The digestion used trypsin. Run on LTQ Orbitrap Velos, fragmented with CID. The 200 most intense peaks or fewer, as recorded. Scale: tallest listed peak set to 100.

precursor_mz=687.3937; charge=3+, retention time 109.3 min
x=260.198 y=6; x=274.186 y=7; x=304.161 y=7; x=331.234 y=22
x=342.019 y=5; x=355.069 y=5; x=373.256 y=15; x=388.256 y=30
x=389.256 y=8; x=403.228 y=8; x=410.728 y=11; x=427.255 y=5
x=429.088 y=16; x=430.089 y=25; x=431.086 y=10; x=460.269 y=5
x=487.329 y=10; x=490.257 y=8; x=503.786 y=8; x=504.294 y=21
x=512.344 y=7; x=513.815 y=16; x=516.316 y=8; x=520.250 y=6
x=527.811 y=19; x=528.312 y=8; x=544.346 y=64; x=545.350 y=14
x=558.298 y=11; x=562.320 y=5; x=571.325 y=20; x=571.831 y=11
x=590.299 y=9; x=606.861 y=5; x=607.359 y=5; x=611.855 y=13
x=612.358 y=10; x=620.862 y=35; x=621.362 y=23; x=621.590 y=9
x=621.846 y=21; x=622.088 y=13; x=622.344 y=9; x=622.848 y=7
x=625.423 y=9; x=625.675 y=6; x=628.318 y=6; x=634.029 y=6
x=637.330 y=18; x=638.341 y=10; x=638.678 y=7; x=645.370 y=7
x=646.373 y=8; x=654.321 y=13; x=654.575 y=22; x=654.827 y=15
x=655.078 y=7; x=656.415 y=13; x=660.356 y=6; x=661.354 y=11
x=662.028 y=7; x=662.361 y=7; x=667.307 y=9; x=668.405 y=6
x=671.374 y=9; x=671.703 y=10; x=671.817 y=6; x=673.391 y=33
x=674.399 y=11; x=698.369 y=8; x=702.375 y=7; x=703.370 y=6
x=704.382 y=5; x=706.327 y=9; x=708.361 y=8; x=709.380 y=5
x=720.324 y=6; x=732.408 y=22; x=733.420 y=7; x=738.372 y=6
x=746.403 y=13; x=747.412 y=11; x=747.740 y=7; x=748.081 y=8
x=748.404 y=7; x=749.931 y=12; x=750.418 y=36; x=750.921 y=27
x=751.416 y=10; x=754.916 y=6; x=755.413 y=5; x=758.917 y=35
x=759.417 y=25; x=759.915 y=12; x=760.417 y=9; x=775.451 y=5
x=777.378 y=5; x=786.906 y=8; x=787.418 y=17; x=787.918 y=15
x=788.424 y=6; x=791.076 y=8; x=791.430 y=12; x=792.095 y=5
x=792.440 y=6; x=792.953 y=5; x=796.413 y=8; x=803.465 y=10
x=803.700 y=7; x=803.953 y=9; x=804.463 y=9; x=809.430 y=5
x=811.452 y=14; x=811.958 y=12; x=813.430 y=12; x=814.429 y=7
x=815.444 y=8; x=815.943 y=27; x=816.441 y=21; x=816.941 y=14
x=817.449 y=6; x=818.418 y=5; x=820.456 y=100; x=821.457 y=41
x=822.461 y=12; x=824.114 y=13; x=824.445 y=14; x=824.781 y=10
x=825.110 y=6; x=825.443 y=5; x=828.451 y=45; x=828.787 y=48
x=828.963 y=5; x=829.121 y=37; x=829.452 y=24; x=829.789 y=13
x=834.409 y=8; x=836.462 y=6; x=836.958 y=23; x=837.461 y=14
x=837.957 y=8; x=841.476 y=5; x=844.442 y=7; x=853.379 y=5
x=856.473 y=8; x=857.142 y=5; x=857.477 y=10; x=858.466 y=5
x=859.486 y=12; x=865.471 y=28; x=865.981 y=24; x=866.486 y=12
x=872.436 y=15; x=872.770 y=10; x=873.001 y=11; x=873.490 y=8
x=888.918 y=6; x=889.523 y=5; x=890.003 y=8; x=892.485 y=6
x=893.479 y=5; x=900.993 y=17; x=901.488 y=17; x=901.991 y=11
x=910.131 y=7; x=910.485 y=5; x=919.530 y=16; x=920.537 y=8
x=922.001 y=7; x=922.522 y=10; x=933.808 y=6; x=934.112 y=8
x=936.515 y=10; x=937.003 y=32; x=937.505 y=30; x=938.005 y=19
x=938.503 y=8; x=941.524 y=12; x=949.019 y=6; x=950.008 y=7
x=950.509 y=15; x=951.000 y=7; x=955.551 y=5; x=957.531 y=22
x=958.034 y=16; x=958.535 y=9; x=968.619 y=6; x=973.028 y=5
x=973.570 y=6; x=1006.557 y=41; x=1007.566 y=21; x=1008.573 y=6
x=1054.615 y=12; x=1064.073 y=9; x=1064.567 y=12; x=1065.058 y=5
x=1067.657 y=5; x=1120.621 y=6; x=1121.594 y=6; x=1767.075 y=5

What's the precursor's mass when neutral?
In daltons, 2059.159, from (m/z − 1.00728) × 3.

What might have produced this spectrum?
  LKSGEVVDLISVFEGVGALK	99%

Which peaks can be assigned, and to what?
260.198,y2
331.234,y3
388.256,y4
389.256,y4 M+1
410.728,y8(2+)
427.255,VVDL internal
460.269,y9(2+)
487.329,y5
503.786,y10(2+)
527.811,b10(2+)
528.312,b10(2+) M+1
544.346,y6
545.350,y6 M+1
562.320,b11-18(2+)
571.325,b11(2+)
571.831,b11(2+) M+1
611.855,b12-18(2+)
612.358,b12-18(2+) M+1
620.862,b12(2+)
621.362,b12(2+) M+1
673.391,y7
674.399,y7 M+1
758.917,b14(2+)
759.417,b14(2+) M+1
759.915,b14(2+) M+2
760.417,b14(2+) M+3
787.418,b15(2+)
787.918,b15(2+) M+1
788.424,b15(2+) M+2
820.456,y8
821.457,y8 M+1
822.461,y8 M+2
828.451,b8
828.963,y16-18(2+)
836.958,b16(2+)
837.461,b16(2+) M+1
837.957,b16(2+) M+2
856.473,b17-18(2+)
857.477,y17-18(2+)
865.471,b17(2+)
892.485,b18-17(2+)
900.993,b18(2+)
901.488,b18(2+) M+1
901.991,b18(2+) M+2
919.530,y9
920.537,y9 M+1
941.524,b9
949.019,b19-17(2+)
957.531,b19(2+)
958.034,b19(2+) M+1
958.535,b19(2+) M+2
1006.557,y10
1007.566,y10 M+1
1008.573,y10 M+2
1054.615,b10

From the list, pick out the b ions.
b8, b9, b10, b11, b12, b14, b15, b16, b17, b18 and b19.

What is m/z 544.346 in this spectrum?
m/z 544.346 is identified as y6, representing the last 6 residues (GVGALK), charge 1+.

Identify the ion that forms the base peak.
Ion y8 is the peak at m/z 820.456: the last 8 residues (FEGVGALK), charge 1+.

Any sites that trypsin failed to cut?
It contains 1, located after K2.